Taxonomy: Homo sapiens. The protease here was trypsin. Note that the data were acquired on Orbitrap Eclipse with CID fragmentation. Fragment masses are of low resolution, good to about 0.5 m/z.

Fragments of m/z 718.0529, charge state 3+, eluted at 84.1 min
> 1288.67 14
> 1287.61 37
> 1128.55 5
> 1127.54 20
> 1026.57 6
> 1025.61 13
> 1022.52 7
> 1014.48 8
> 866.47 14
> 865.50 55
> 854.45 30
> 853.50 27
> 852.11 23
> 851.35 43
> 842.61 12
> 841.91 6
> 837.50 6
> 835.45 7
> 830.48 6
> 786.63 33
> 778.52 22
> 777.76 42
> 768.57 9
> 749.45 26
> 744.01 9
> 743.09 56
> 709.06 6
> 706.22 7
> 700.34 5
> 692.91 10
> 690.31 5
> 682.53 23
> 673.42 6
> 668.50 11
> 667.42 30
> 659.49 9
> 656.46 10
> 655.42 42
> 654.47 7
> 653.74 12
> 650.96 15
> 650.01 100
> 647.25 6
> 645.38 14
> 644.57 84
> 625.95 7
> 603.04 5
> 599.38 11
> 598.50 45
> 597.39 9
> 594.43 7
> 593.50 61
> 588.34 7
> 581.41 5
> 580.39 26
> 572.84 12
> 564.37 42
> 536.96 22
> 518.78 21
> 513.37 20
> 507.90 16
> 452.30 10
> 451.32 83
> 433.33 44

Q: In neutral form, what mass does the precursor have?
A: 2151.137 Da = 3 × (m/z − 1.00728).

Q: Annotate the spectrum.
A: {"451.32": "y(1)", "598.50": "y(2)", "655.42": "y(3)", "768.57": "y(4)", "865.50": "y(5)", "1025.61": "y(6)", "513.37": "y(6)++", "650.01": "y(8)++", "854.45": "b(5)", "1014.48": "b(6)", "507.90": "b(6)++", "1127.54": "b(7)", "564.37": "b(7)++", "1287.61": "b(8)", "644.57": "b(8)++", "692.91": "b(9)++", "749.45": "b(10)++", "777.76": "b(11)++", "851.35": "b(12)++", "580.39": "y(2)-H2O", "842.61": "b(12)-H2O++", "433.33": "y(1)-H2O or y(5)++", "452.30": "y(1) M+1", "599.38": "y(2) M+1", "656.46": "y(3) M+1", "866.47": "y(5) M+1", "1026.57": "y(6) M+1", "1128.55": "b(7) M+1", "1288.67": "b(8) M+1"}

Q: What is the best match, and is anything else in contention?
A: [TMTpro]-ADSYIC[Carbamidomethyl]LC[Carbamidomethyl]PLGFK[TMTpro] [high, 99%]

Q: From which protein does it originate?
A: Pikachurin (EGFLAM, Q63HQ2), residues 585 to 597.

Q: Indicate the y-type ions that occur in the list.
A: y1, y2, y3, y4, y5, y6 and y8.